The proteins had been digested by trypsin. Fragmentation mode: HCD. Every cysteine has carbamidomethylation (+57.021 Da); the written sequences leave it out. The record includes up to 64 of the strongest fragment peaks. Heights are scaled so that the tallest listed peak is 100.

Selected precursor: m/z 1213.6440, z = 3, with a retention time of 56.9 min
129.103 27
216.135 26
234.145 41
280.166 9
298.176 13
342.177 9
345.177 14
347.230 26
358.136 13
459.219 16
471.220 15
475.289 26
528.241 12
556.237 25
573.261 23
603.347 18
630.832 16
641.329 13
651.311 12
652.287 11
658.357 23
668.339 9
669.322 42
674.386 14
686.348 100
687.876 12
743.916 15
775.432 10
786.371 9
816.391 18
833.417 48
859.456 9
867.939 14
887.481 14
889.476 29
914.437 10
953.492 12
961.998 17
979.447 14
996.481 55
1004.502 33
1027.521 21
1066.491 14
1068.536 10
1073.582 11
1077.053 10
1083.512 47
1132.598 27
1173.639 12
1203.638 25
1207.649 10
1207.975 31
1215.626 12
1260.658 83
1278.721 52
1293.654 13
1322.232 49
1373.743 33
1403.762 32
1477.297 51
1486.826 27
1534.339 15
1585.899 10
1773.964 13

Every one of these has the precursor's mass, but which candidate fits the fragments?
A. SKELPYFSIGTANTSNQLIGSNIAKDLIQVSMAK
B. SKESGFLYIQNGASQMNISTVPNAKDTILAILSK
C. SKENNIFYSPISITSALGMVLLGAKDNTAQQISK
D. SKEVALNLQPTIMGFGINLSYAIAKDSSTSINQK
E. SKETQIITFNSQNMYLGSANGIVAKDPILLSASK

C, sequence SKENNIFYSPISITSALGMVLLGAKDNTAQQISK.

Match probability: 99%
Fragment annotation: 129.103 [y1-H2O], 216.135 [b2], 234.145 [y2], 280.166 [int. SPI-H2O], 298.176 [int. SPI], 342.177 [int. NNI], 345.177 [b3], 347.230 [y3], 358.136 [int. ENN], 459.219 [b4], 471.220 [int. ENNI], 475.289 [y4], 556.237 [b5-NH3], 573.261 [b5], 603.347 [y5], 630.832 [y12^2], 658.357 [a6], 668.339 [b6-H2O], 669.322 [b6-NH3], 674.386 [y6], 686.348 [b6], 743.916 [y14^2], 775.432 [y7], 816.391 [b7-NH3], 833.417 [b7], 867.939 [b16-H2O^2], 887.481 [y17^2], 889.476 [y8], 953.492 [b18-NH3^2], 961.998 [b18^2], 979.447 [b8-NH3], 996.481 [b8], 1004.502 [y9], 1027.521 [b19^2], 1066.491 [b9-NH3], 1068.536 [b20-NH3^2], 1073.582 [y21^2], 1077.053 [b20^2], 1083.512 [b9], 1132.598 [y10], 1173.639 [y23^2], 1203.638 [y11], 1207.649 [parent-H2O^3], 1207.975 [parent-NH3^3], 1260.658 [y12], 1278.721 [y25^2], 1293.654 [b11], 1322.232 [y26^2], 1373.743 [y13], 1403.762 [y27^2], 1477.297 [y28^2], 1486.826 [y14], 1585.899 [y15], 1773.964 [y17]